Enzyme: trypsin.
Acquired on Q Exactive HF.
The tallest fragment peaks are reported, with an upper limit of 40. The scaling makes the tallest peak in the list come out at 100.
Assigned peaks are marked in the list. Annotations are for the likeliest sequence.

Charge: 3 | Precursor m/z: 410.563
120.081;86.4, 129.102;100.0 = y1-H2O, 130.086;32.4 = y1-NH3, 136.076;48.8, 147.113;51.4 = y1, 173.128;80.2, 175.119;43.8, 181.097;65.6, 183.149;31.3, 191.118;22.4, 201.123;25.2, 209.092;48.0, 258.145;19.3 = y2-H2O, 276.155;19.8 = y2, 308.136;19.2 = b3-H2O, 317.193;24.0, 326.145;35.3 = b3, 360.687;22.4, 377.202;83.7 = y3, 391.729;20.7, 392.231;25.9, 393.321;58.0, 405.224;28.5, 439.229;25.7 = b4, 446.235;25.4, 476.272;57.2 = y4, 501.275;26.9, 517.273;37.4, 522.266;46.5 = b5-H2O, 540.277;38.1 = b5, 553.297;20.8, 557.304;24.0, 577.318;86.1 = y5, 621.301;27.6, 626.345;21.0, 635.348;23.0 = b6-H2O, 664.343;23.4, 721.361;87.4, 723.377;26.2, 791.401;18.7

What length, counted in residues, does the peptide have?
Residues: 11.

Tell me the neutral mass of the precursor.
With 1.00728 as the proton mass, (m/z − 1.00728) × 3 = 1228.667 Da.

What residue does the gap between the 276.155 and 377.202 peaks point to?
They sit 101.047 apart, and that matches threonine (T) (residue mass 101.048).

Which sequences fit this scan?
TSHITITVTEK (99%)

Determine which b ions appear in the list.
b3, b4 and b5.

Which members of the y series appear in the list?
y1, y2, y3, y4 and y5.

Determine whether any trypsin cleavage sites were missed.
Zero.